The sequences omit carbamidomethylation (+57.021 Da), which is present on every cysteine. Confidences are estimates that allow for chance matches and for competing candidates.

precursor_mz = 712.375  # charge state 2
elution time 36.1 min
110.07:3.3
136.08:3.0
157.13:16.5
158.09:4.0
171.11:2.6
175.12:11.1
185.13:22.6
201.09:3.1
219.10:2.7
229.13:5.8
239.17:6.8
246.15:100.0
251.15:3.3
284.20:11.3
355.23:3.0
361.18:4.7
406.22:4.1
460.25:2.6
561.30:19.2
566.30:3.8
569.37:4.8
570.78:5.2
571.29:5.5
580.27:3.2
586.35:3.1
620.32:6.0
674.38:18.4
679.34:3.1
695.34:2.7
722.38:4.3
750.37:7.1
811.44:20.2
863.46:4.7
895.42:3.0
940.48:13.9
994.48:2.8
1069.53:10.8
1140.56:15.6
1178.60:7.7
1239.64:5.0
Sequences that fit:
1. ALVAEEHLTVDAR | high, 99%
Mods: none; Calculated mass: 1422.7467 Da; Share of listed intensity explained: 90%; Bond coverage: 11 of 12; Organism: Homo sapiens; Residues the ladder does not order: A1-L2
Peak assignments: 175.12 [y1], 246.15 [y2], 361.18 [y3], 460.25 [y4], 561.30 [y5], 674.38 [y6], 811.44 [y7], 406.22 [y7^2], 940.48 [y8], 1069.53 [y9], 1140.56 [y10], 570.78 [y10^2], 1239.64 [y11], 620.32 [y11^2], 185.13 [b2], 284.20 [b3], 355.23 [b4], 750.37 [b7], 863.46 [b8], 1178.60 [b11], 158.09 [y1-17], 229.13 [y2-17], 157.13 [a2], 722.38 [a7], 171.11 [VA internal], 201.09 [AE internal], 251.15 [HL internal], 110.07 [imm(H)], 571.29 [y10^2+i]

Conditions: Taxon: Homo sapiens. Fragmented using HCD.